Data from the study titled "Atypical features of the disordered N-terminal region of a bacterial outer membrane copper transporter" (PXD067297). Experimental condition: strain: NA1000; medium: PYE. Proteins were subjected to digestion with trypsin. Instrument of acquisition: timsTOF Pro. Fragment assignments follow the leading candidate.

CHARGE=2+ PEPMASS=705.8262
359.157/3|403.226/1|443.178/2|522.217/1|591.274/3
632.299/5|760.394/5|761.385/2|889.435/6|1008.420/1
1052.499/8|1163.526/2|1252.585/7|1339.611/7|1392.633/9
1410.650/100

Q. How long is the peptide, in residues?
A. It contains 12 residues.

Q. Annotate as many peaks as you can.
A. 403.226 y3 +EVR; 632.299 y5 +ND; 760.394 y6 +K; 889.435 y7 +E; 1052.499 y8 +Y; 591.274 y9++ +E; 1252.585 y10 +A; 1339.611 y11 +S; 359.157 b4; 522.217 b5 +Y; 1008.420 b9; 1163.526 y9-H2O; 1410.650 p

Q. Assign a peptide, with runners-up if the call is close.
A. ASAEYEKNDEVR
Posterior probability: 99%